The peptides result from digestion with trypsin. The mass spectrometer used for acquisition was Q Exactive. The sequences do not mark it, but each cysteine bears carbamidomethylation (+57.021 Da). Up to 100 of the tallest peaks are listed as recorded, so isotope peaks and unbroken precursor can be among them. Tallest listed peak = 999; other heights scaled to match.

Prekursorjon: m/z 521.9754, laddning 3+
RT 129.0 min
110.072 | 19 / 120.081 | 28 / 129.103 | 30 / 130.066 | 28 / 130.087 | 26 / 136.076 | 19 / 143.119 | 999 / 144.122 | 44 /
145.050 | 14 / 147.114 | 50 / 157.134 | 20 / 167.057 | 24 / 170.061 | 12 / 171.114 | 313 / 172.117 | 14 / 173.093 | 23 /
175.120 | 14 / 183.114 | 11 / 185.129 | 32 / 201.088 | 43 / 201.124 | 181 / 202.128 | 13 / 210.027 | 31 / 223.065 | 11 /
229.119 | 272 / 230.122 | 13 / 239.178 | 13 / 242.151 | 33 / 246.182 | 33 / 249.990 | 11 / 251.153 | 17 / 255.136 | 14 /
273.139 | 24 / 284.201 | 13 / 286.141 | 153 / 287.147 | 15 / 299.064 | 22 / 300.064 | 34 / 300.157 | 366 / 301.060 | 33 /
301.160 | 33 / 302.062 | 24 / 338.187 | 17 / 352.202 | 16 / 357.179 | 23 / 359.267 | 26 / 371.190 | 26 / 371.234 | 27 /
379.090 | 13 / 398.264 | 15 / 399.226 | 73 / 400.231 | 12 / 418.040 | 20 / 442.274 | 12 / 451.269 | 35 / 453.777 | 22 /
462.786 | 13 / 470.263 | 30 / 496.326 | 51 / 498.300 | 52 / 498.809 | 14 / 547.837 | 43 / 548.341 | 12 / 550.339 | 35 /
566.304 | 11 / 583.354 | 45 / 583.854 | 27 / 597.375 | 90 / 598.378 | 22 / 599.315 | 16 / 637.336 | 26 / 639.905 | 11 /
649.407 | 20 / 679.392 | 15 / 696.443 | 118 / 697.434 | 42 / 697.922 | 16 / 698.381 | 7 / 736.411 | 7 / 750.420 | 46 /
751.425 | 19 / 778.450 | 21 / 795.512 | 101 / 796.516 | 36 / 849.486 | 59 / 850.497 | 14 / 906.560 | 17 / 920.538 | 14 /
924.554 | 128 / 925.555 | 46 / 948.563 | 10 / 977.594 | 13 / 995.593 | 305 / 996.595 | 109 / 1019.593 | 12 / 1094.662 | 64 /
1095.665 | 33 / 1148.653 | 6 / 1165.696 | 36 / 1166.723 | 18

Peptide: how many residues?
15 residues.

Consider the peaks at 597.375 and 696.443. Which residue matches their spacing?
A residue mass of 99.068, that of valine (V), matches the observed gap of 99.068.

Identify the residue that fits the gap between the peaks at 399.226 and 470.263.
The gap is 71.037, which matches alanine (A), residue mass 71.037.

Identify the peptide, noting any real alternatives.
1) GIDLAVAEVVTHLVK	secure

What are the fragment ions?
imm H 110.072, y1-H2O 129.103, y1-NH3 130.087, a2 143.119, a2 isotope 144.122, y1 147.114, int(LA-CO) 157.134, b2 171.114, b2 isotope 172.117, int(AE-CO) 173.093, int(VT-H2O) 183.114, int(LA) 185.129, int(AE) 201.088, int(VT) 201.124, int(VT) isotope 202.128, int(ID) 229.119, int(ID) isotope 230.122, int(AVA) 242.151, y2 246.182, int(HL) 251.153, int(LAV) 284.201, b3 286.141, b3 isotope 287.147, int(DLA) 300.157, int(DLA) isotope 301.160, int(THL) 352.202, y3 359.267, a4 371.234, y7++ 398.264, b4 399.226, b4 isotope 400.231, int(VTHL) 451.269, y8-H2O++ 453.777, y8++ 462.786, b5 470.263, y4 496.326, y9++ 498.300, y10++ 547.837, y10++ isotope 548.341, y11++ 583.354, y11++ isotope 583.854, y5 597.375, y5 isotope 598.378, y6 696.443, y7 795.512, y7 isotope 796.516, y8 924.554, y8 isotope 925.555, y9 995.593, y9 isotope 996.595, y10 1094.662, y10 isotope 1095.665, y11 1165.696

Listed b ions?
b2, b3, b4 and b5.

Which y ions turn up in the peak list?
y1, y2, y3, y4, y5, y6, y7, y8, y9, y10 and y11.